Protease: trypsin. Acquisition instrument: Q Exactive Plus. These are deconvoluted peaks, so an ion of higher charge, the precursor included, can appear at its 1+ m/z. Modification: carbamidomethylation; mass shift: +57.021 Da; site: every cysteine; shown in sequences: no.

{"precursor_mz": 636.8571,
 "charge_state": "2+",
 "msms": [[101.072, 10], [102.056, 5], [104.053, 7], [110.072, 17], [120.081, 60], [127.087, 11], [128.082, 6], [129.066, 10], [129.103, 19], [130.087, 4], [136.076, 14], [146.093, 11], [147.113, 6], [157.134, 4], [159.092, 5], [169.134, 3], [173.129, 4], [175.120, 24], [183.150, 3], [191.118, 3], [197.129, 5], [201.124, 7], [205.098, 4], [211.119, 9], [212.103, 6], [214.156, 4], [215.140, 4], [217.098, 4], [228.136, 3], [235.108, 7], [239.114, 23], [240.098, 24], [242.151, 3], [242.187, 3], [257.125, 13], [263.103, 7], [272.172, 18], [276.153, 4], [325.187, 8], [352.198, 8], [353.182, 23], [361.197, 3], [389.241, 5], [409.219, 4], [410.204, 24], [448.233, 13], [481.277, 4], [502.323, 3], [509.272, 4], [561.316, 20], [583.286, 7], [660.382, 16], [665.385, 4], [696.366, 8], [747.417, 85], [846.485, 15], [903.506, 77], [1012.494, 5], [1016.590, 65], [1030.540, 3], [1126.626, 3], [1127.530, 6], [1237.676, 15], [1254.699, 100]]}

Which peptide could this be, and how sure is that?
  QQLGVSVLSWR | 99%

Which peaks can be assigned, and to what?
101.072,a1
159.092,imm W
173.129,internal LS-CO
175.120,y1
201.124,internal LS
214.156,internal QL-CO
239.114,b2-H2O
240.098,b2-NH3
242.151,internal QL
257.125,b2
352.198,b3-H2O
353.182,b3-NH3
361.197,y2
409.219,b4-H2O
410.204,b4-NH3
448.233,y3
509.272,b5-NH3
561.316,y4
660.382,y5
747.417,y6
846.485,y7
903.506,y8
1016.590,y9

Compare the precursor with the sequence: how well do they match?
The error is +0.8 ppm, given a calculated m/z of 636.8566.

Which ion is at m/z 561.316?
Ion y4 is the peak at m/z 561.316: the last 4 residues (LSWR), charge 1+.